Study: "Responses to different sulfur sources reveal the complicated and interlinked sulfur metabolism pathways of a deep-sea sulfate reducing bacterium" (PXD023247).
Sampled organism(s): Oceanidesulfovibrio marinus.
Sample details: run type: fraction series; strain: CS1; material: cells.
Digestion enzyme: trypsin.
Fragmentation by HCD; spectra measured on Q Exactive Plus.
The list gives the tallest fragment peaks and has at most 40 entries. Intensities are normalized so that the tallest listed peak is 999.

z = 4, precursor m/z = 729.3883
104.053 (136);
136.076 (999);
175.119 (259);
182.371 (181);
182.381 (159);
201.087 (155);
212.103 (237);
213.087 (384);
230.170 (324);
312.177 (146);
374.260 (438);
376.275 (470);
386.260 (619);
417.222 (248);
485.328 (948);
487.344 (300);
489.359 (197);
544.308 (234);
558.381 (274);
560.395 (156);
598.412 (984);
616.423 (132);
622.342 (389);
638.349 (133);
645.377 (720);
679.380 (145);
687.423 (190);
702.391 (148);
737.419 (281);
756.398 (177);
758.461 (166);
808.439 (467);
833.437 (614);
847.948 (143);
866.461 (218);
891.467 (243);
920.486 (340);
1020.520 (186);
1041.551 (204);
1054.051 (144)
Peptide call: [TMT6plex]-LSSQYPDISGIVLTGGIEPNPNVHR and a sodium ion in place of a proton (+21.982 Da), position not fixed by the fragments (low)
Neutral mass: 2913.524 Da
Peaks accounted for: {"175.119": "y1 +R", "312.177": "y2 +H", "622.342": "y5 +PNV", "833.437": "y7 +PN", "417.222": "y7++", "847.948": "y16++", "891.467": "y17++ +S", "1054.051": "y20++ +PDI", "645.377": "b4", "808.439": "b5 +Y", "1020.520": "b7 +PD", "136.076": "Imm-Y", "230.170": "tag ion"}